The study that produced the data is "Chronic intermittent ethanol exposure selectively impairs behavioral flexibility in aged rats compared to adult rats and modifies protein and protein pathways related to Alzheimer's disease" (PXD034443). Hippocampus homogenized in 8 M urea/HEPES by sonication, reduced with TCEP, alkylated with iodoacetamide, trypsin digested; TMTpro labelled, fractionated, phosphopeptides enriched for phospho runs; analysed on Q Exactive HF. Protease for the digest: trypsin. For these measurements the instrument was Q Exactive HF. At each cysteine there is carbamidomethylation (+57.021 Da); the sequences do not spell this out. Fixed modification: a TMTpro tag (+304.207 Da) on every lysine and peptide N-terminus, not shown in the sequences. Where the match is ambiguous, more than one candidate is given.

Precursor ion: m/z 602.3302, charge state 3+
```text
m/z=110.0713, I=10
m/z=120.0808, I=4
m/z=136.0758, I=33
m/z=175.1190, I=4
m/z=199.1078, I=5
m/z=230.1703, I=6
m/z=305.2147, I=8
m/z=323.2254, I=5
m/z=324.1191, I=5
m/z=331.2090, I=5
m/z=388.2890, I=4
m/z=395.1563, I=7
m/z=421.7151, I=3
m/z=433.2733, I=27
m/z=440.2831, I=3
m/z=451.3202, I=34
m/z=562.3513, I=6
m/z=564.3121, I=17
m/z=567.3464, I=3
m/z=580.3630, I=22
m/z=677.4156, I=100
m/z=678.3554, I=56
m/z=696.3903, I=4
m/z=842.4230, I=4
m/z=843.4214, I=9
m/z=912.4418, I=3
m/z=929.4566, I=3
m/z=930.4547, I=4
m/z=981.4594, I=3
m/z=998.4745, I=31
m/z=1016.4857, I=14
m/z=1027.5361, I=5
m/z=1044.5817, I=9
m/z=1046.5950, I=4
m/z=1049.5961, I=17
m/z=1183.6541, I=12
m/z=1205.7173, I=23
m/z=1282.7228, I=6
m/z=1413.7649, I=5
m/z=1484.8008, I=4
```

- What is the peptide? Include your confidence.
  QMNYSSLPEK
ID confidence: 99%

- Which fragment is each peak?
  451.3202 -> y1; 580.3630 -> y2; 677.4156 -> y3; 433.2733 -> b1; 564.3121 -> b2; 678.3554 -> b3; 562.3513 -> y2-18; 136.0758 -> imm Y; 305.2147 -> whole tag

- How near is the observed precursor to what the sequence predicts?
  Error in ppm: +0.1 (calculated m/z 602.3301).